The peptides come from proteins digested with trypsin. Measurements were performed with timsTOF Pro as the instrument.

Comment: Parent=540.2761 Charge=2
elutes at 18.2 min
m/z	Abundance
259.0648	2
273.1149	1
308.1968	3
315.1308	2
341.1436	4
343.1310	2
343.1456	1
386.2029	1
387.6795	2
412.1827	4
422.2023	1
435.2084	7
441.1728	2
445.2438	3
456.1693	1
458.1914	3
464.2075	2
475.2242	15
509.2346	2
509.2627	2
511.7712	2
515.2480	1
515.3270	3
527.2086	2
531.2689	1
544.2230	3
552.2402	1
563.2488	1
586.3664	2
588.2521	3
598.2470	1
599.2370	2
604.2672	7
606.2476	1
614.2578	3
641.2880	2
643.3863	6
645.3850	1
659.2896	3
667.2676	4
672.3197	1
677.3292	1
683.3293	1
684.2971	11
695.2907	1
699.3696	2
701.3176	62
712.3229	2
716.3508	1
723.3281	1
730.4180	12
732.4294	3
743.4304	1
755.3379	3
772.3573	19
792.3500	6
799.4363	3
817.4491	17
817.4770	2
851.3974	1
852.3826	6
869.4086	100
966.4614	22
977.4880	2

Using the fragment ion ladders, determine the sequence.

The 2+ precursor ion, m/z 540.2761, has neutral mass 1078.538 Da.

y series (read from the C-terminus; start 19.018, water plus a proton):
y? 475.2242: +456.2064 = unidentified residues
y? 604.2672: +129.0430 = E
y? 701.3176: +97.0504 = P
y? 772.3573: +71.0397 = A
y? 869.4086: +97.0513 = P
y? 966.4614: +97.0528 = P
From the end of the y ladder to the whole peptide (MH+): 113.08 = L/I

Result: LPPAPE<456.2064>, incomplete where a mass is shown. Each L may be isoleucine.

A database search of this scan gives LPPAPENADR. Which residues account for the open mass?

The gap of 456.2064 is NADR, calculated 456.208.
Calculated mass 1078.541 Da; observed 1078.538 Da.

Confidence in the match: near certain
What each peak is:
308.20  b3
315.13  internal-ENA
341.14  internal-PEN
412.18  internal-APEN
435.21  y8 2+
475.22  y4
509.23  internal-PAPEN
527.21  internal-PENAD
531.27  p-H2O 2+
604.27  y5
684.30  y6-NH3
701.32  y6
772.36  y7
851.40  y8-H2O
852.38  y8-NH3
869.41  y8
966.46  y9